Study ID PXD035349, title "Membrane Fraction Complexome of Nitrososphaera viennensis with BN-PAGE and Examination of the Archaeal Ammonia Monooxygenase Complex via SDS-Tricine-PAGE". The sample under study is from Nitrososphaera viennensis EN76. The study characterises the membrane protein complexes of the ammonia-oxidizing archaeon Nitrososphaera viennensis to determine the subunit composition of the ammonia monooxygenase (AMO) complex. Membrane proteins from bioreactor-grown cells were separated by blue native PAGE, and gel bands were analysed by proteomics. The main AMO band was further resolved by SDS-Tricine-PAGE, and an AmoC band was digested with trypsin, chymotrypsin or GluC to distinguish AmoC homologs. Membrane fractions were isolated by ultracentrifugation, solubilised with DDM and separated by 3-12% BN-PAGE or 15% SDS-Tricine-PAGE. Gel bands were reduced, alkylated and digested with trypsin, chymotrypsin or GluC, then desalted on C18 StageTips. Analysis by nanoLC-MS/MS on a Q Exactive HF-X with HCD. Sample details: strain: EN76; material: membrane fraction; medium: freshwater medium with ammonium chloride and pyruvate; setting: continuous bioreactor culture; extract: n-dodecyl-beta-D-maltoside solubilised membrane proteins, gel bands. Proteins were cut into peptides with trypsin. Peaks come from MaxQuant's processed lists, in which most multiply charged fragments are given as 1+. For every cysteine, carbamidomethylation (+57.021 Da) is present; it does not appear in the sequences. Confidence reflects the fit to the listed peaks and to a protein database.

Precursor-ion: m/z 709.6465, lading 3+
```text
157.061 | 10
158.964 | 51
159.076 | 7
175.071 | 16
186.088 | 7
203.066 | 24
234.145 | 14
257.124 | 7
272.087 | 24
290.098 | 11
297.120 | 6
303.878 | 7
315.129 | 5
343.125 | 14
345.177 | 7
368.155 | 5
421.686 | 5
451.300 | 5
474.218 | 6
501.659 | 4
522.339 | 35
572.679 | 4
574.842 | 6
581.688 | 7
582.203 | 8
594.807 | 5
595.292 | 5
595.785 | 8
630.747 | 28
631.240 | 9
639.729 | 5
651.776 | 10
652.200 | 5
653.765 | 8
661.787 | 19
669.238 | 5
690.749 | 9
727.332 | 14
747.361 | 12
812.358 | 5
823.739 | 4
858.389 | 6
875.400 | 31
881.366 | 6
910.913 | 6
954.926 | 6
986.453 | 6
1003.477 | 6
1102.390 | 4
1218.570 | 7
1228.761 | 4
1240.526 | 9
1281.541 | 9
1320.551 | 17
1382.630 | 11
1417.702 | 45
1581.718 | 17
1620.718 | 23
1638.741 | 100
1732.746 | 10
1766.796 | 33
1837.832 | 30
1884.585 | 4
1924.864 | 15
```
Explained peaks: none made
Call: unassigned
Measured neutral mass: 2125.918 Da